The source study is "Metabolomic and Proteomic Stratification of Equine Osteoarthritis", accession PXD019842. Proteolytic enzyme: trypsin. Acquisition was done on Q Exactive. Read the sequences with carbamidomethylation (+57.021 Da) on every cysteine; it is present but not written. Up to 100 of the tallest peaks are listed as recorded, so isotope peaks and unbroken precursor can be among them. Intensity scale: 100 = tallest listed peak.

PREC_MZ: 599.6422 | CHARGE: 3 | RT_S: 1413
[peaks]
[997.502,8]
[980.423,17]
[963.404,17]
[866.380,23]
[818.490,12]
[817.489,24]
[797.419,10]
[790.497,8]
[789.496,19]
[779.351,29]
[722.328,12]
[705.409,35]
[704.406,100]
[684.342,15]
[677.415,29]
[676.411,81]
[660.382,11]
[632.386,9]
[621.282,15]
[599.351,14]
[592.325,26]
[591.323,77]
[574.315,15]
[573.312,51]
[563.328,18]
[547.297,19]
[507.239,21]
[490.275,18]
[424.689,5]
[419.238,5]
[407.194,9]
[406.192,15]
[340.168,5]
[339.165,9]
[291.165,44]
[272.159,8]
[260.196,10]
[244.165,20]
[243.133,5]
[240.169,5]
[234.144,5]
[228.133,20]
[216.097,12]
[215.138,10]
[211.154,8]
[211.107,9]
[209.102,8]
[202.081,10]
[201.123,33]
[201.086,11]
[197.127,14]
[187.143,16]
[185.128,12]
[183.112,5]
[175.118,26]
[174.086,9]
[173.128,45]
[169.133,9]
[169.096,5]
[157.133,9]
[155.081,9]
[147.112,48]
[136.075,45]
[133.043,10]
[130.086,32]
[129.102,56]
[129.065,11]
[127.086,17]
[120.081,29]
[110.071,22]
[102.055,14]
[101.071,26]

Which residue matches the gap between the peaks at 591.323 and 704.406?
The spacing comes out at 113.083. That corresponds to leucine or isoleucine (L/I), residue mass 113.084.

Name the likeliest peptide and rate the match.
1. RVYATILNSGTNTDGSK	secure, 99%

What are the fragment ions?
147.112 -> y1 +K; 234.144 -> y2 +S; 291.165 -> y3 +G; 406.192 -> y4 +D; 507.239 -> y5 +T; 621.282 -> y6 +N; 722.328 -> y7 +T; 779.351 -> y8 +G; 866.380 -> y9 +S; 980.423 -> y10 +N; 419.238 -> b3 +RVY; 490.275 -> b4 +A; 591.323 -> b5 +T; 704.406 -> b6 +I; 817.489 -> b7 +L; 129.102 -> y1-H2O; 130.086 -> y1-NH3; 424.689 -> y9-H2O++; 963.404 -> y10-NH3; 120.081 -> b2-NH3++; 573.312 -> b5-H2O; 563.328 -> a5; 676.411 -> a6; 789.496 -> a7; 174.086 -> int(NS-CO); 187.143 -> int(TI-CO); 197.127 -> int(TI-H2O); 202.081 -> int(NS); 215.138 -> int(TI); 216.097 -> int(TN); 228.133 -> int(LN); 136.075 -> imm Y; 574.315 -> b5-H2O M+1; 592.325 -> b5 M+1; 677.415 -> a6 M+1; 705.409 -> b6 M+1; 790.497 -> a7 M+1; 818.490 -> b7 M+1
Probable co-eluting peptide: SLAELSGHLDR [z=2] - 175.118 -> y1; 201.123 -> b2; 272.159 -> b3; 684.342 -> y6; 797.419 -> y7; 997.502 -> y9